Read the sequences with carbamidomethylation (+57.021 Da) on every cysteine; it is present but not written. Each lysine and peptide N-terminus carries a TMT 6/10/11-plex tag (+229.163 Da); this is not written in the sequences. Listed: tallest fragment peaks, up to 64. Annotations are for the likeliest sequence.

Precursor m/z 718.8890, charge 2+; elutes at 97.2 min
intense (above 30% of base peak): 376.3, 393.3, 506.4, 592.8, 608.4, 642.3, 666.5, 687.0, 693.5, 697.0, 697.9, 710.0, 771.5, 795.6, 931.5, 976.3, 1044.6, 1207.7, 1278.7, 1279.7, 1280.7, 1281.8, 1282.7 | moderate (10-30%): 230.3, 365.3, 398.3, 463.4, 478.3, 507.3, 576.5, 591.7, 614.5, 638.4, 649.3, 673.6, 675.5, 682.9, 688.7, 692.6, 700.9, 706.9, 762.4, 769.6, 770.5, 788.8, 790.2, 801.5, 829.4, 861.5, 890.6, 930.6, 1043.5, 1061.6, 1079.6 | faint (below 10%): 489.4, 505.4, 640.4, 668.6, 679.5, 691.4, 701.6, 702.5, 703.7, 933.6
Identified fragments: y1 at 376.3 | y3 at 608.4 | y4 at 771.5 | y5 at 931.5 | y6 at 1044.6 | b1 at 393.3 | b2 at 506.4 | b3 at 666.5 | b4 at 829.4 | b5 at 930.6 | b6 at 1061.6 | b6-H2O at 1043.5 | a1 at 365.3 | a2 at 478.3 | a3 at 638.4 | precursor-H2O++ at 710.0
Top hit: YLCYTMK
Reliability: high, 99%
Mods: only the fixed ones
Bond coverage: 6 of 6
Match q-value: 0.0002
Protein match: Terminal uridylyltransferase 7 (TUT7, Q5VYS8)
Taxon: Homo sapiens
Neutral mass: 1435.763 Da
Residues whose order the peaks leave open: none

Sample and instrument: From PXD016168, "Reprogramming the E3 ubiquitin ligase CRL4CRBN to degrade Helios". In terms of species, the sample is from Homo sapiens. Recorded for this sample: run type: fraction series; strain: Jurkat; material: cells; health: T-cell acute lymphoblastic leukemia cell line; time: 4 hours; tmt channels: vehicle (DMSO) x3, ALV1 1 µM, ALV2 1 µM; fraction: 17. Digestion protease: trypsin. Note that the data were acquired on Orbitrap Fusion Lumos with CID fragmentation. MS2 resolution: low (0.5 m/z tolerance).